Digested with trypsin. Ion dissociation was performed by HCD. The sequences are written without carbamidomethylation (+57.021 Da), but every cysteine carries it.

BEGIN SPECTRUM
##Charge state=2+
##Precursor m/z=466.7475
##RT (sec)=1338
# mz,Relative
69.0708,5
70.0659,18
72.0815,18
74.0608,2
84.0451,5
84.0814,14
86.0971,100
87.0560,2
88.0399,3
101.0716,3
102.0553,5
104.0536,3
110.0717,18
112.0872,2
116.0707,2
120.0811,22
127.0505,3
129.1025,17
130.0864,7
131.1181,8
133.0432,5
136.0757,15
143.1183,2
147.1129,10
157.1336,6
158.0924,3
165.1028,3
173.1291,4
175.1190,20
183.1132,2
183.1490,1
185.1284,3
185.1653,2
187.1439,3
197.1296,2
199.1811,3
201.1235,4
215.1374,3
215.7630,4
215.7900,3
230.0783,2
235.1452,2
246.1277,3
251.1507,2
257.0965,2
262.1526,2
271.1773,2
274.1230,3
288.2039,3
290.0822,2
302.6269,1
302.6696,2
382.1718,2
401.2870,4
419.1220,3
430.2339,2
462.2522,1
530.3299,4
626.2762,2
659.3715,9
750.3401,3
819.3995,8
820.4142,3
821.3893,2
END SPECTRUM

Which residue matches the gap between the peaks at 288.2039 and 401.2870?
The interval measures 113.0831 and matches leucine or isoleucine (L/I), residue mass 113.0841.

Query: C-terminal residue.
R (arginine).

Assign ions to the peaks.
84.0451 → E-H2O immonium
86.0971 → L/I immonium
102.0553 → E immonium
112.0872 → R-NH3 immonium
133.0432 → C(cam) immonium
158.0924 → y1-NH3
175.1190 → y1
246.1277 → a2
271.1773 → y2-NH3
274.1230 → b2
288.2039 → y2
401.2870 → y3
419.1220 → internal CEE
530.3299 → y4
659.3715 → y5
819.3995 → y6

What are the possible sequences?
ICEEIIR
Confidence: 0.99